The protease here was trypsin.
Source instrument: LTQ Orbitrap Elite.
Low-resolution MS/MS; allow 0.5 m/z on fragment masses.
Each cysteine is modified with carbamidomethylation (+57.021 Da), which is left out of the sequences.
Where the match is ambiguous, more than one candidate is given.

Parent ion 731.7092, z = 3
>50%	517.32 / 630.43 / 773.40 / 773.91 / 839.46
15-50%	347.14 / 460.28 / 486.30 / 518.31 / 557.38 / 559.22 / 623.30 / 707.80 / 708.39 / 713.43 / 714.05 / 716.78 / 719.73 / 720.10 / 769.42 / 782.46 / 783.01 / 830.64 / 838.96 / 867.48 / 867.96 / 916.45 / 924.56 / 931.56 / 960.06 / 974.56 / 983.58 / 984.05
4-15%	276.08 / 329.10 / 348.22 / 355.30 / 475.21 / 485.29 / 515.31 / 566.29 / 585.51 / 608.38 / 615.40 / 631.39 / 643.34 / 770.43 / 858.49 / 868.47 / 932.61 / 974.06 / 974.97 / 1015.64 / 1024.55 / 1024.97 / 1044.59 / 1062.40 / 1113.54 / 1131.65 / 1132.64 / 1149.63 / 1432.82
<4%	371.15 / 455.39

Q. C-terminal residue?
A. Residue: lysine (K).

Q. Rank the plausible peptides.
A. VETDNPLFQSMTSLLGLAEK
Reliability: 99%
Also possible: none

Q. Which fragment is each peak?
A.
276.08 → y2
347.14 → y3
460.28 → y4
517.32 → y5
630.43 → y6
830.64 → y8
931.56 → y9
1149.63 → y11
559.22 → b5
916.45 → b8
782.46 → b14 2+
838.96 → b15 2+
867.48 → b16 2+
329.10 → y3-H2O
974.06 → y18-H2O 2+
1113.54 → b10-H2O
557.38 → b10-H2O 2+
716.78 → b13-H2O 2+
773.40 → b14-H2O 2+
858.49 → b16-H2O 2+
769.42 → b7 or y14 2+
1044.59 → b9 or y10-H2O
1131.65 → b10 or y11-H2O
518.31 → y5 isotope
631.39 → y6 isotope